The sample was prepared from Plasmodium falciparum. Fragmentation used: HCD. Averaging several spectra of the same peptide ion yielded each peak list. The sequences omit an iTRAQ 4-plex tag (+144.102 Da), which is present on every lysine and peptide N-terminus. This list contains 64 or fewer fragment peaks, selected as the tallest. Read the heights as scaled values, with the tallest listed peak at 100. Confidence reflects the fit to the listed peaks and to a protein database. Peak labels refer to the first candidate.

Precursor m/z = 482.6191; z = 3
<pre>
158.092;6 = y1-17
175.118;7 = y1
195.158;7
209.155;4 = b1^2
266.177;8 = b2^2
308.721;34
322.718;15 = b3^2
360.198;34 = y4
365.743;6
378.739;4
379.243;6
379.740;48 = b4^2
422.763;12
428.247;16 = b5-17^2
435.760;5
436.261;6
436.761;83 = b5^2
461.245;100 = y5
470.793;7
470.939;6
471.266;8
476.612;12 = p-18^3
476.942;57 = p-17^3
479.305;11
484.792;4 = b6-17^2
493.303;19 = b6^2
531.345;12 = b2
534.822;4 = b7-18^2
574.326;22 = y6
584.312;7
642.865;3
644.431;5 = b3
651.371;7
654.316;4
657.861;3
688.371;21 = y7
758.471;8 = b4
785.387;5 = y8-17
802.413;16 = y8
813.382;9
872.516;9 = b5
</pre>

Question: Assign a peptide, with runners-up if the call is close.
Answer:
1. KNINNLTGAGR, probability 99%

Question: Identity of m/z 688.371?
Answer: The m/z 688.371 peak is y7, meaning the last 7 residues (NLTGAGR), charge 1+.